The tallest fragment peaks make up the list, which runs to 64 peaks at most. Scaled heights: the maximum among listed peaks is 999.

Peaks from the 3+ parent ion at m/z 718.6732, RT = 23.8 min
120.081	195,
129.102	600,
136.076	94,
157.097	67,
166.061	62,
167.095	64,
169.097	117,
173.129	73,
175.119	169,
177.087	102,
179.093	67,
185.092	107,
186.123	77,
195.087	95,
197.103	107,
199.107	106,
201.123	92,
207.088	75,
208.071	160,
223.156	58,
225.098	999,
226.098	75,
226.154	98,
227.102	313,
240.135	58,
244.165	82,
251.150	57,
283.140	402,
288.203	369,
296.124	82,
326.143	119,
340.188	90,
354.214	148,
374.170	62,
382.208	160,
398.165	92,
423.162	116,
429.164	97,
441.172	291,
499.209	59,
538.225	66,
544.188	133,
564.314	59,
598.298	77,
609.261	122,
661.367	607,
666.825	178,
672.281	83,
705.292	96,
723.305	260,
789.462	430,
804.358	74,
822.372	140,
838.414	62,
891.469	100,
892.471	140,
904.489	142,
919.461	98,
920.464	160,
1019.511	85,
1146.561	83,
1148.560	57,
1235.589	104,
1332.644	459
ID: SHTDPANVPSEDDKPFEIR
Assignment confidence: 99%
Mass error: -2.2 ppm
Share of listed intensity explained: 67%
Backbone bonds with an ion: 16 of 18
Measured neutral mass: 2152.998 Da
Peak assignments:
| m/z | ion |
|---|---|
| 175.119 | y1 |
| 288.203 | y2 |
| 564.314 | y4 |
| 661.367 | y5 |
| 789.462 | y6 |
| 904.489 | y7 |
| 1019.511 | y8 |
| 1148.560 | y9 |
| 1235.589 | y10 |
| 1332.644 | y11 |
| 666.825 | y11 2+ |
| 225.098 | b2 |
| 326.143 | b3 |
| 441.172 | b4 |
| 538.225 | b5 |
| 609.261 | b6 |
| 723.305 | b7 |
| 822.372 | b8 |
| 207.088 | b2-H2O |
| 423.162 | b4-H2O |
| 705.292 | b7-H2O |
| 804.358 | b8-H2O |
| 197.103 | a2 |
| 157.097 | int PS-CO |
| 169.097 | int PA |
| 185.092 | int PS |
| 226.154 | int KP |
| 283.140 | int PAN |
| 374.170 | int PFE |
| 382.208 | int PANV |
| 398.165 | int DPAN |
| 429.164 | int PSED |
| 544.188 | int PSEDD |
| 672.281 | int PSEDDK |
| 120.081 | imm F |

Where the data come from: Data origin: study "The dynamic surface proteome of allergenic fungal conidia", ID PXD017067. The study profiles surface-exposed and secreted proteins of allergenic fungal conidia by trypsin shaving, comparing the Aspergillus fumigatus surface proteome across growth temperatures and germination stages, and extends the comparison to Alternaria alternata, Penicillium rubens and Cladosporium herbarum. Live conidia washed in ammonium bicarbonate, shaved with trypsin for 5 min, filtered and dried; secreted proteins purified by C4 SPE and digested. Nano-RSLC C18 reversed-phase, Q Exactive Plus/HF, positive mode, Top10 DDA with HCD. Digestion: trypsin.